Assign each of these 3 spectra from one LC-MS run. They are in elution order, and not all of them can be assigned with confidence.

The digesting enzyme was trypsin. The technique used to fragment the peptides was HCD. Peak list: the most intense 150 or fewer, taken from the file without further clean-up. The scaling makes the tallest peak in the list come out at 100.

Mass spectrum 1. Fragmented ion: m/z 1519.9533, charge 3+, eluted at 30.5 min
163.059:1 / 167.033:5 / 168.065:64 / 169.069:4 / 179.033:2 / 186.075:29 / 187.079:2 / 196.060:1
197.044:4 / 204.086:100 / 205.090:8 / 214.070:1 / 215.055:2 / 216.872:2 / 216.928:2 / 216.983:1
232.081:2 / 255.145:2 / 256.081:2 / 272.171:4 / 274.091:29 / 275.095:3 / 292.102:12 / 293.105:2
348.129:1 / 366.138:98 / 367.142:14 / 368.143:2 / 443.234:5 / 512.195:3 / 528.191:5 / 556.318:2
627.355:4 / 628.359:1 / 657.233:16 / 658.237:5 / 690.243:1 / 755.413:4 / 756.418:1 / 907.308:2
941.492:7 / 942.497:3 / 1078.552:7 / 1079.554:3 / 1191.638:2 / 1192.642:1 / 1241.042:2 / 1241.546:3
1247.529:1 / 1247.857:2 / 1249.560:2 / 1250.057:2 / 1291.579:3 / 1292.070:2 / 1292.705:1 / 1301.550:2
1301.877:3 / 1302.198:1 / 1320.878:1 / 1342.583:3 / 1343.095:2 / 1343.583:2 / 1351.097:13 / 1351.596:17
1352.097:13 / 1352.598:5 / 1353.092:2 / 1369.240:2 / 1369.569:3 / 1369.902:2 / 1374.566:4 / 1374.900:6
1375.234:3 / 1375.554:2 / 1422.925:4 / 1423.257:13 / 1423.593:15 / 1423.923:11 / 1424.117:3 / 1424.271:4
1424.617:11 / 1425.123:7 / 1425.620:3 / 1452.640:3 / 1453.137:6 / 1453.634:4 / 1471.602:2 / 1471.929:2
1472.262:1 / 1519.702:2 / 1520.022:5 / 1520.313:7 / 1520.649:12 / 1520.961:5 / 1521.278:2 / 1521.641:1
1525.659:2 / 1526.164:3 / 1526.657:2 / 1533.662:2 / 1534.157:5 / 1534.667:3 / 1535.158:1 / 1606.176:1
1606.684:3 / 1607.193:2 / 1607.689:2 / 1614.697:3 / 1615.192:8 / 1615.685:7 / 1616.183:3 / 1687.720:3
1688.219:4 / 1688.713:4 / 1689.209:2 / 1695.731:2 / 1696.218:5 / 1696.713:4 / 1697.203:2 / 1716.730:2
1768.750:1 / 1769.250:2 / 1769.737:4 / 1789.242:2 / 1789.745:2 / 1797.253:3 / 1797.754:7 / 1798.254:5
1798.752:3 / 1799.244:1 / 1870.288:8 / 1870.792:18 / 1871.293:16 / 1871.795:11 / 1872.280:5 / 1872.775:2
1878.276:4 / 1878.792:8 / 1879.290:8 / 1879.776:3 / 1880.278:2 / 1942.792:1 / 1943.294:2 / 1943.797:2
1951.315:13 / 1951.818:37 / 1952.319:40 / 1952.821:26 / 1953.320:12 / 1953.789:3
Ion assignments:
| m/z | ion |
|---|---|
| 272.171 | y2+ |
| 443.234 | y4+ |
| 556.318 | y5+ |
| 627.355 | y6+ |
| 755.413 | y7+ |
| 941.492 | y8+ |
| 1078.552 | y9+ |
| 1191.638 | y10+ |
| 907.308 | b9+ |
| 1942.792 | b18+ |
| 255.145 | y2-NH3+ |
| 168.065 | oxonium HexNAc-2H2O |
| 186.075 | oxonium HexNAc-H2O |
| 204.086 | oxonium HexNAc |
| 274.091 | oxonium NeuAc-H2O |
| 292.102 | oxonium NeuAc |
| 366.138 | oxonium HexHexNAc |
| 512.195 | oxonium HexHexNAcFuc |
| 528.191 | oxonium Hex2HexNAc |
| 657.233 | oxonium HexHexNAcNeuAc |
| 1249.560 | Y0++ |
| 1351.097 | Y1++ |
| 1424.117 | Y1+Fuc++ |
| 1452.640 | Y2++ |
| 1525.659 | Y2+Fuc++ |
| 1533.662 | Y3++ |
| 1614.697 | Y4++ |
| 169.069 | oxonium HexNAc-2H2O 13C |
| 187.079 | oxonium HexNAc-H2O 13C |
| 205.090 | oxonium HexNAc 13C |
| 275.095 | oxonium NeuAc-H2O 13C |
| 293.105 | oxonium NeuAc 13C |
| 367.142 | oxonium HexHexNAc 13C |
| 368.143 | oxonium HexHexNAc 13C2 |
| 628.359 | y6+ 13C |
| 658.237 | oxonium HexHexNAcNeuAc 13C |
| 756.418 | y7+ 13C |
| 942.497 | y8+ 13C |
| 1079.554 | y9+ 13C |
| 1192.642 | y10+ 13C |
| 1250.057 | Y0++ 13C |
| 1351.596 | Y1++ 13C |
| 1352.097 | Y1++ 13C2 |
| 1352.598 | Y1++ 13C3 |
| 1424.617 | Y1+Fuc++ 13C |
| 1425.123 | Y1+Fuc++ 13C2 |
| 1425.620 | Y1+Fuc++ 13C3 |
| 1453.137 | Y2++ 13C |
| 1453.634 | Y2++ 13C2 |
| 1526.164 | Y2+Fuc++ 13C |
| 1526.657 | Y2+Fuc++ 13C2 |
| 1534.157 | Y3++ 13C |
| 1534.667 | Y3++ 13C2 |
| 1535.158 | Y3++ 13C3 |
| 1615.192 | Y4++ 13C |
| 1615.685 | Y4++ 13C2 |
| 1616.183 | Y4++ 13C3 |
| 1943.797 | b18+ 13C |
Top hit: C[+57.0215]SGDGLDSDGN[+2059.7349]QTLHWQAIGNPR - strong, 90%

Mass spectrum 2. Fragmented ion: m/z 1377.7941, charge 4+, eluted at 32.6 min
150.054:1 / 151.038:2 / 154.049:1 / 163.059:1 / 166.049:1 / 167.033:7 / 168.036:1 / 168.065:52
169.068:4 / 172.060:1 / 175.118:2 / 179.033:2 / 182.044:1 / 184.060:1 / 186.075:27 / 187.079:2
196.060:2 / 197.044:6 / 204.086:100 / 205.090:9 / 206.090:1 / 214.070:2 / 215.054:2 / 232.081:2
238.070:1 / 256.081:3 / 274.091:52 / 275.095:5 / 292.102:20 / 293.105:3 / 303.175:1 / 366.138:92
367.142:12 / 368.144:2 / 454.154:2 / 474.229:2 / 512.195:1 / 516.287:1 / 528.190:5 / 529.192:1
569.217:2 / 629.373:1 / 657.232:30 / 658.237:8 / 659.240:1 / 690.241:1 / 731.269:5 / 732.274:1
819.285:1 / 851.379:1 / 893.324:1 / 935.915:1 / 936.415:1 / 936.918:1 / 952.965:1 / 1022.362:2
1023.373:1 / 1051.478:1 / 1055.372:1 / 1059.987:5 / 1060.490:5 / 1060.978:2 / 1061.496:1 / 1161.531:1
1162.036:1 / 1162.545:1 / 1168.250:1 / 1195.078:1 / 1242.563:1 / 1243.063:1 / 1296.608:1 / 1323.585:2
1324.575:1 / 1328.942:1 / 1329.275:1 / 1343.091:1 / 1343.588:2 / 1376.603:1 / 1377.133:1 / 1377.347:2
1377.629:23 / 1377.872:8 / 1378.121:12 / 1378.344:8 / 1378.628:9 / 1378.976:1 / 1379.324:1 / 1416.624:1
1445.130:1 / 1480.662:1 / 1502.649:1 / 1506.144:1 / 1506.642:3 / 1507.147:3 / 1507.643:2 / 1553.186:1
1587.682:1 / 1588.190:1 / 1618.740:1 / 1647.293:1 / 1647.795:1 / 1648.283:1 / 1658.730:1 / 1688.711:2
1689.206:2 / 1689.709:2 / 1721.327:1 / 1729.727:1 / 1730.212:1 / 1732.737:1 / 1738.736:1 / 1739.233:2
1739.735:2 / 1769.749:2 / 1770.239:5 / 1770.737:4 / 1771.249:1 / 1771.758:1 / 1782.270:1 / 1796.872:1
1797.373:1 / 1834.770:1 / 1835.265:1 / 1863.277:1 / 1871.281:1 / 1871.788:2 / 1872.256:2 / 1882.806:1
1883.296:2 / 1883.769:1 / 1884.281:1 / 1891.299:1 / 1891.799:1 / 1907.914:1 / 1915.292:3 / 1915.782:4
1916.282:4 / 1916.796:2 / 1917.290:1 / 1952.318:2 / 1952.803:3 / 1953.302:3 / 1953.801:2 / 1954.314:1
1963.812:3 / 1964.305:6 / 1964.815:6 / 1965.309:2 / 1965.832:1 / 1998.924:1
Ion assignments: no ion series assigned
Top hit: unidentified

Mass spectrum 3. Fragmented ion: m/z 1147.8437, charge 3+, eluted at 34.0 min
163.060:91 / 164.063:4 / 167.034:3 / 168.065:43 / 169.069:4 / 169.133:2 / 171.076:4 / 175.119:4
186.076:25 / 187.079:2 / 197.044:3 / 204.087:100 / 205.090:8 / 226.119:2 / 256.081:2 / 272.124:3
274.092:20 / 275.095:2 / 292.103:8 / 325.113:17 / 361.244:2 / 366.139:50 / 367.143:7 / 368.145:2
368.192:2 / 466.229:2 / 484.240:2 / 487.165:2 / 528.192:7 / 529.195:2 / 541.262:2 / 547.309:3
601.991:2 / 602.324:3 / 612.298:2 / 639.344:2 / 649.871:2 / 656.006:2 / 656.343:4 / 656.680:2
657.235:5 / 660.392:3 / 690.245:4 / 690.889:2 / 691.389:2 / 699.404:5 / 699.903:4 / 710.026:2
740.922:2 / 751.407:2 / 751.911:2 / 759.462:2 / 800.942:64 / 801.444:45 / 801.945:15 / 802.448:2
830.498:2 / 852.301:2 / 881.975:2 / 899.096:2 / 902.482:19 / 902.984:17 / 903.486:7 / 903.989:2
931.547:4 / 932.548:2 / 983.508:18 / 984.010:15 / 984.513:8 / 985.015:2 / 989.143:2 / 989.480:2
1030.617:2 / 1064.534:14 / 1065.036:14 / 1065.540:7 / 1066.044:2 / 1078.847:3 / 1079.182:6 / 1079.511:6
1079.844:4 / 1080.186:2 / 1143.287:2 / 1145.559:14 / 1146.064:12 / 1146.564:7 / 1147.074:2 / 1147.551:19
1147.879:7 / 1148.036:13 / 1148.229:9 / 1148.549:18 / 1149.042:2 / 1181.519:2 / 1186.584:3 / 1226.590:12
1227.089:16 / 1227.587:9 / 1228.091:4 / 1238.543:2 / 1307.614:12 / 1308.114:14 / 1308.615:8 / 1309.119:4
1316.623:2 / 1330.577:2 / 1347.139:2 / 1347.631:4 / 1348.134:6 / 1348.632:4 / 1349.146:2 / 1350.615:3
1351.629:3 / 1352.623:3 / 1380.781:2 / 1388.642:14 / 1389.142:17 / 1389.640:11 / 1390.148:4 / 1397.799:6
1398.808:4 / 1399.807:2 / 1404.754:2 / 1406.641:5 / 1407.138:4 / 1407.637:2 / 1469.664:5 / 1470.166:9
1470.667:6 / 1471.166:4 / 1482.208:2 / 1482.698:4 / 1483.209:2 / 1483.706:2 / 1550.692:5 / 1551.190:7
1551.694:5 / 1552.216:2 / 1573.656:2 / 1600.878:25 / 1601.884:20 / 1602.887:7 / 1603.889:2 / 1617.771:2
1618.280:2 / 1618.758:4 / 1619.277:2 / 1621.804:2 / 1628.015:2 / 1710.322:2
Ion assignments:
| m/z | ion |
|---|---|
| 361.244 | y3+ |
| 547.309 | y5+ |
| 660.392 | y6+ |
| 759.462 | y7+ |
| 830.498 | y8+ |
| 931.547 | y9+ |
| 1030.617 | y10+ |
| 649.871 | y13++ |
| 368.192 | b4+ |
| 639.344 | b7+ |
| 169.133 | a2+ |
| 168.065 | oxonium HexNAc-2H2O |
| 186.076 | oxonium HexNAc-H2O |
| 204.087 | oxonium HexNAc |
| 274.092 | oxonium NeuAc-H2O |
| 292.103 | oxonium NeuAc |
| 366.139 | oxonium HexHexNAc |
| 528.192 | oxonium Hex2HexNAc |
| 601.991 | Y2+++ |
| 656.006 | Y3+++ |
| 657.235 | oxonium HexHexNAcNeuAc |
| 699.404 | Y0++ |
| 710.026 | Y4+++ |
| 800.942 | Y1++ |
| 902.482 | Y2++ |
| 983.508 | Y3++ |
| 1064.534 | Y4++ |
| 1145.559 | Y5++ |
| 1397.799 | Y0+ |
| 1600.878 | Y1+ |
| 169.069 | oxonium HexNAc-2H2O 13C |
| 187.079 | oxonium HexNAc-H2O 13C |
| 205.090 | oxonium HexNAc 13C |
| 275.095 | oxonium NeuAc-H2O 13C |
| 367.143 | oxonium HexHexNAc 13C |
| 368.145 | oxonium HexHexNAc 13C2 |
| 529.195 | oxonium Hex2HexNAc 13C |
| 602.324 | Y2+++ 13C |
| 656.343 | Y3+++ 13C |
| 656.680 | Y3+++ 13C2 |
| 699.903 | Y0++ 13C |
| 801.444 | Y1++ 13C |
| 801.945 | Y1++ 13C2 |
| 802.448 | Y1++ 13C3 |
| 902.984 | Y2++ 13C |
| 903.486 | Y2++ 13C2 |
| 903.989 | Y2++ 13C3 |
| 932.548 | y9+ 13C |
| 984.010 | Y3++ 13C |
| 984.513 | Y3++ 13C2 |
| 985.015 | Y3++ 13C3 |
| 1065.036 | Y4++ 13C |
| 1065.540 | Y4++ 13C2 |
| 1066.044 | Y4++ 13C3 |
| 1146.064 | Y5++ 13C |
| 1146.564 | Y5++ 13C2 |
| 1147.074 | Y5++ 13C3 |
| 1398.808 | Y0+ 13C |
| 1399.807 | Y0+ 13C2 |
| 1601.884 | Y1+ 13C |
| 1602.887 | Y1+ 13C2 |
| 1603.889 | Y1+ 13C3 |
Top hit: VPGNVTAVLGETLK, glycosylated (about 2044 Da of glycan, composition uncertain) - strong, 90%